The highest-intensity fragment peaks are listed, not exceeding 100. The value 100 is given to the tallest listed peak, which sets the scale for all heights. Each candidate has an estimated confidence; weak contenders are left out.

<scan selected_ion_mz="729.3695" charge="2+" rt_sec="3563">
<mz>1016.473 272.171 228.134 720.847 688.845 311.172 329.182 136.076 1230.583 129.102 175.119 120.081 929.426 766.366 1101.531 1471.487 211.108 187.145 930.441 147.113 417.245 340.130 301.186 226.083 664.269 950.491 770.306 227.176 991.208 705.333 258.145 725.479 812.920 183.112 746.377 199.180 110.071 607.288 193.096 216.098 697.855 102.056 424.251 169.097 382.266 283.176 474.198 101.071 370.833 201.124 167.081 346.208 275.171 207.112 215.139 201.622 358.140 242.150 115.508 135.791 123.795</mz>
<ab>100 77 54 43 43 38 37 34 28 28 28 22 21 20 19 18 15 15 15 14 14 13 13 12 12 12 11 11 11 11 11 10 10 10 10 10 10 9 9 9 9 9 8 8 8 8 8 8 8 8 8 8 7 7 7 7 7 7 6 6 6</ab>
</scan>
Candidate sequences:
1) LNTLSYSFDAAQK: 99%
Modifications: none | Formula: C65H100N16O22 | Calculated monoisotopic mass: 1456.7198 Da | Mass error: +3.2 ppm | Measured neutral mass: 1456.724 Da | Peptide ends: one end was not made by the enzyme | Order not fixed by the main ion series: L1-N2, S7-D9
Marked peaks:
- y1, 147.11
- y2, 275.17
- y3, 346.21
- y4, 417.25
- y7, 766.37
- y8, 929.43
- y9, 1016.47
- y11, 1230.58
- b2, 228.13
- b3, 329.18
- y1-H2O, 129.10
- y2-NH3, 258.15
- y11-NH3 2+, 607.29
- b2-NH3, 211.11
- b3-H2O, 311.17
- b4-H2O, 424.25
- a3, 301.19
- parent-NH3 2+, 720.85
- internal LS-H2O, 183.11
- internal TL-CO, 187.15
- internal LS, 201.12
- internal TL, 215.14
- internal NT, 216.10
- Q immonium, 101.07
- F immonium, 120.08
- Y immonium, 136.08

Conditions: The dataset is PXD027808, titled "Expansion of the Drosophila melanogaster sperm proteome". The analysed material came from Drosophila melanogaster. Recorded for this sample: strain: w1118; material: sperm from seminal vesicles; time: 7 days old; medium: cornmeal medium. Digestion enzyme: trypsin. The measurements were made on Q Exactive.